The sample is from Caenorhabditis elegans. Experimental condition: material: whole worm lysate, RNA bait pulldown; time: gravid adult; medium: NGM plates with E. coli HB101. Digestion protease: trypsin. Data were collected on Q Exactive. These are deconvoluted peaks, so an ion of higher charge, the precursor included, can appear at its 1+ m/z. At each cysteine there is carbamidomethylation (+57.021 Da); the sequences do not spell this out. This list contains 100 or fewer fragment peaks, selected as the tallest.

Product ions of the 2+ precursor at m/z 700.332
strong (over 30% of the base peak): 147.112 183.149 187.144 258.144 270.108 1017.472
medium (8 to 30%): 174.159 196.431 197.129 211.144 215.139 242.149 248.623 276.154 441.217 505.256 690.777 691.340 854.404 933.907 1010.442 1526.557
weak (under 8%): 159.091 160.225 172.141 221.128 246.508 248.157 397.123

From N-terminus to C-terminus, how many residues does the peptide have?
12 residues.

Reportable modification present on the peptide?
No, there is none to report.

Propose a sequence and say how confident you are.
GDPIYYWSAAEK
Est. probability: 99%

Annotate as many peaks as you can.
- y1, 147.112
- y2, 276.154
- y5, 505.256
- y6, 691.340
- y7, 854.404
- y8, 1017.472
- b3, 270.108
- y2-H2O, 258.144
- internal-PI-CO, 183.149
- internal-PI, 211.144
- imm W, 159.091

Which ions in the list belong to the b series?
b3.